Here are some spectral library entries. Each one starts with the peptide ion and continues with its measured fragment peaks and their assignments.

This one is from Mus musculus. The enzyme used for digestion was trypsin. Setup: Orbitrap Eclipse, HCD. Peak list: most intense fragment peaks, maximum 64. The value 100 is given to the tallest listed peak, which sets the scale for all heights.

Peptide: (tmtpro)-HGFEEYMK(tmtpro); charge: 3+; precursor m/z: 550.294
110.071 9 H immonium
120.081 34 F immonium
136.076 39 Y immonium
175.119 4
177.102 10 internal GF-CO
181.602 13
205.097 5 internal GF
207.643 14
219.113 5
221.641 25 b1++
230.170 10
233.180 5
236.154 9
241.082 3 internal EE-H2O
247.108 3
250.151 45 b2++
259.092 7 internal EE
265.118 4
267.116 5
277.118 3 internal FE
305.215 16 tag ion
309.688 60
322.188 6
323.225 7
323.685 27 b3++
374.209 18
388.207 75 b4++
388.288 6
406.161 3 internal FEE
414.279 12 a1
419.258 6
429.725 3
438.731 13
442.273 32 b1
443.723 7 b5-H2O++
450.317 4
451.320 100 y1
452.728 74 b5++
499.295 58 b2
511.257 4
519.310 6
520.262 4
534.259 6 b6++
581.358 4
582.361 74 y2
618.368 11 a3
646.363 22 b3
710.379 5
745.424 40 y3
746.374 3
747.411 3 a4
775.406 18 b4
778.405 6
856.455 6 y4-H2O
874.465 13 y4
876.453 6 a5
904.448 30 b5
938.449 4
939.448 7
942.460 5
943.464 5
944.467 6
1003.509 5 y5
1067.510 3 b6
Confidence in the match: almost certain, 99%

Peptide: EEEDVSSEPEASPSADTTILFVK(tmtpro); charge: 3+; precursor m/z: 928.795
120.081 6 F immonium
167.082 5 internal SP-H2O
181.598 8
181.605 4
185.092 6 internal SP
199.071 5
199.108 4 internal EP-CO
227.103 9 internal EP
230.170 11
233.165 6 internal LF-CO
238.119 5
241.082 15 b2-H2O
245.077 12 internal ED
259.092 11 b2
261.160 4 internal LF
298.140 13 internal PEA
305.215 8 tag ion
356.109 5 internal EED-H2O
367.161 6
370.125 11 b3-H2O
371.156 27 internal PSAD
374.120 7 internal EED
385.172 12 internal PEAS
388.135 5 b3
388.288 5
427.183 6 internal EPEA
450.317 5
451.320 100 y1
454.194 11
458.188 6
467.141 4
472.204 7 internal PSADT
485.152 24 b4-H2O
503.162 16 b4
537.231 11
550.389 90 y2
555.241 13
556.225 6
574.236 7 a5
584.221 8 b5-H2O
602.231 12 b5
640.294 4
642.273 6
653.242 5
668.326 6
671.253 8 b6-H2O
689.264 5 b6
697.457 82 y3
755.321 11
776.295 5 b7
810.542 58 y4
838.358 6
869.315 4
887.327 11 b8-H2O
897.049 6
905.338 10 b8
921.395 10
923.626 9 y5
939.406 15
939.548 4
1024.674 5 y6
1052.490 5
1136.671 4
1289.501 5 b12
Confidence in the match: almost certain, 99%